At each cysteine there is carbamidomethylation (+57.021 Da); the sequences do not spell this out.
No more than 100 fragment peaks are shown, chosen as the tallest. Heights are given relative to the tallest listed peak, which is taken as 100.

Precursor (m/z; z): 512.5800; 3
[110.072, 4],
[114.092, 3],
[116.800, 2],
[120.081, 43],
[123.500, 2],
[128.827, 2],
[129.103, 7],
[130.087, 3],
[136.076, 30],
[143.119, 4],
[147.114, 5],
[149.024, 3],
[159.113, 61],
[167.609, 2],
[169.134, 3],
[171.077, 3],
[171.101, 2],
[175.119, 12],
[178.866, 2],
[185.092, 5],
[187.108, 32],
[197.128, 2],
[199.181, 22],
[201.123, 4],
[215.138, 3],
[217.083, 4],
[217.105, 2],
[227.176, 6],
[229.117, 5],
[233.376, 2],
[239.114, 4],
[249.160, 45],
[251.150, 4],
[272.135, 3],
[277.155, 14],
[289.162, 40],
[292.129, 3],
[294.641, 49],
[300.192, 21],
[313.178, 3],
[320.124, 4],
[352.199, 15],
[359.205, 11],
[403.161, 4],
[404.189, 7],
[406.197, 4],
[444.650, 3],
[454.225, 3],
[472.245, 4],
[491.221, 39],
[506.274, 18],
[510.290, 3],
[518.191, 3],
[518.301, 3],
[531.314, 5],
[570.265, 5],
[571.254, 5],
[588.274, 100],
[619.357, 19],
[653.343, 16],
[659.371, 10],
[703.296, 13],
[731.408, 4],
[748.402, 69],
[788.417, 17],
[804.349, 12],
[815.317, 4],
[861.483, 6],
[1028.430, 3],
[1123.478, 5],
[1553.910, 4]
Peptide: SVLIDGFTDPSN[Deamidated]NR - very likely, 90%
Chemical formula: C65H102N18O25; Precursor mass error: -5.3 ppm; Bond coverage: 9 of 13; Source protein: Mothers against decapentaplegic homolog 9 (SMAD9, O15198); Protein positions: 295-308
Ion assignments:
y1 +R: 175.119
y2 +N: 289.162
y3 +N[Deamidated]: 404.189
y4 +S: 491.221
y5 +P: 588.274
y5^2: 294.641
y6 +D: 703.296
y7 +T: 804.349
b2 +SV: 187.108
b3 +L: 300.192
y2-NH3: 272.135
y5-H2O: 570.265
b5-H2O: 510.290
a2: 159.113
int PS: 185.092
int LI-CO: 199.181
int ID-CO: 201.123
int TD: 217.083
int LI: 227.176
int ID: 229.117
int DGF: 320.124
F immonium: 120.081

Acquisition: In terms of species, the sample is from Homo sapiens. Digestion protease: trypsin. Fragmentation was done with HCD.